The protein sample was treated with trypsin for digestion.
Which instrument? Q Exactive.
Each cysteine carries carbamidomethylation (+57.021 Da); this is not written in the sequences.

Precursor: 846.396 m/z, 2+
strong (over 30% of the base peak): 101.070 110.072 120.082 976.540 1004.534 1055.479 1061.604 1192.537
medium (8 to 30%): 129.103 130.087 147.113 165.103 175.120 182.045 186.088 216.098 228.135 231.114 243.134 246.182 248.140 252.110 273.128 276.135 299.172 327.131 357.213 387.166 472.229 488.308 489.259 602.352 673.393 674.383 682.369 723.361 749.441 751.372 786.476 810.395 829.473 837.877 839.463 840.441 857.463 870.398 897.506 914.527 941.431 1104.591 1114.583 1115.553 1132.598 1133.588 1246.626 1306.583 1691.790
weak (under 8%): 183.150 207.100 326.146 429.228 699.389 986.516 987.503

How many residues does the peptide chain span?
Residue count: 14.

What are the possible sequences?
[Acetyl]-MVINHNMSAMFAQR
Confidence: 99%

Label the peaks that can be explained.
101.070 Imm-Q, 110.072 Imm-H, 120.082 Imm-F, 175.120 y1+, 273.128 b2+, 723.361 y6+, 810.395 y7+, 837.877 prec-NH3++, 941.431 y8+, 1055.479 y9+, 1192.537 y10+, 1306.583 y11+, 1691.790 prec+
Probably mixed in: QFGRPISAFQNTQFQLANLEVK/3 at m/z 846.12, with 147.113 y1+, 246.182 y2+, 276.135 b2+, 488.308 y4+, 489.259 b4+, 602.352 y5+, 673.393 y6+, 786.476 y7+, 857.463 b8+, 914.527 y8+, 1004.534 b9+, 1061.604 y9+, 1132.598 b10+